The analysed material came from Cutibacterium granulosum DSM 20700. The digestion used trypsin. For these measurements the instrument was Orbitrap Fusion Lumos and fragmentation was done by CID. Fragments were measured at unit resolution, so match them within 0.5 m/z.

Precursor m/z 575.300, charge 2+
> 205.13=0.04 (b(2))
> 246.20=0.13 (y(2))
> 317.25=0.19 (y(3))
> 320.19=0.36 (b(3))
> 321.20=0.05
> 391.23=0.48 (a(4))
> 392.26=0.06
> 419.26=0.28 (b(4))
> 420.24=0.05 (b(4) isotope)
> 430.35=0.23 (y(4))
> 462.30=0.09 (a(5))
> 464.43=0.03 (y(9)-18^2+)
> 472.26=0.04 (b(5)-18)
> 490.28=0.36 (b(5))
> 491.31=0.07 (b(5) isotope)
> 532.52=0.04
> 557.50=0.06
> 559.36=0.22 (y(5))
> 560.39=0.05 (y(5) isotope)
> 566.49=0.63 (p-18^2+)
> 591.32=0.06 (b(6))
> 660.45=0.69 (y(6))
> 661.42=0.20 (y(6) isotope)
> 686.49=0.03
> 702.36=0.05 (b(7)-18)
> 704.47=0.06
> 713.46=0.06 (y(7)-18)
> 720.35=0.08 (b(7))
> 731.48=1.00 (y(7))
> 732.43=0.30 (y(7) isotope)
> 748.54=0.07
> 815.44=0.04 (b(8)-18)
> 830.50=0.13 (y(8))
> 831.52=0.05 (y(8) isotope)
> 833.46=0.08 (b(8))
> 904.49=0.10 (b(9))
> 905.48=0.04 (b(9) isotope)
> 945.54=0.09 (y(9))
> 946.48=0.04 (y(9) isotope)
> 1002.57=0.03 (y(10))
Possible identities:
1. FGDVATELAAR - confident
Matched intensity: 95%
Bonds covered: 9 of 10
Protein: Isocitrate dehydrogenase [NADP] (H641_08677, U1EUH2)
Position in protein: 680-690
Residues whose order the peaks leave open: A10-R11